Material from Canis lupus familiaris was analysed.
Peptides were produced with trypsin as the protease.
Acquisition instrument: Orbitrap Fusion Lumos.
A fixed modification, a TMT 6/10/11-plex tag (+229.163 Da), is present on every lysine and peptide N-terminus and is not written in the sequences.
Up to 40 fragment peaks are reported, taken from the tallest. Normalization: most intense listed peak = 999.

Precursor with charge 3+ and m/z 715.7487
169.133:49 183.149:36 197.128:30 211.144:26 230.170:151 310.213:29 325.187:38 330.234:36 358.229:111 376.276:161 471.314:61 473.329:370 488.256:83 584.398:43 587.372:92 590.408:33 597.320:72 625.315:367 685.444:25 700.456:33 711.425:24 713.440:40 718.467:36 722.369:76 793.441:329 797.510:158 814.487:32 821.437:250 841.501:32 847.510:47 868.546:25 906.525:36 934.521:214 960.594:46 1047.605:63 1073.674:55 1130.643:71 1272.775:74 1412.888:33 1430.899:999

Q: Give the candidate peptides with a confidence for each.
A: EEHPVLLTEAPLNPK 0.99

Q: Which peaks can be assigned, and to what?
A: 473.329 (y2); 625.315 (b3); 793.441 (a5); 821.437 (b5); 934.521 (b6); 376.276 (y1); 797.510 (y5); 230.170 (cleaved tag); 587.372 (y3); 488.256 (b2); 722.369 (b4); 597.320 (a3); 1130.643 (b8-H2O); 1047.605 (b7); 169.133 (internal PV-CO); 325.187 (internal PLN); 183.149 (internal PL-CO); 906.525 (a6); 700.456 (y4); 197.128 (internal PV); 310.213 (internal PVL); 211.144 (internal PL); 868.546 (y6)

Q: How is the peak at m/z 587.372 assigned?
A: That peak, m/z 587.372, is y3: the last 3 residues (NPK), charge 1+.

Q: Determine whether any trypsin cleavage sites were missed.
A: Zero.

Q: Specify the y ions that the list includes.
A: y1, y2, y3, y4, y5 and y6.

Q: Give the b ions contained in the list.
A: b2, b3, b4, b5, b6 and b7.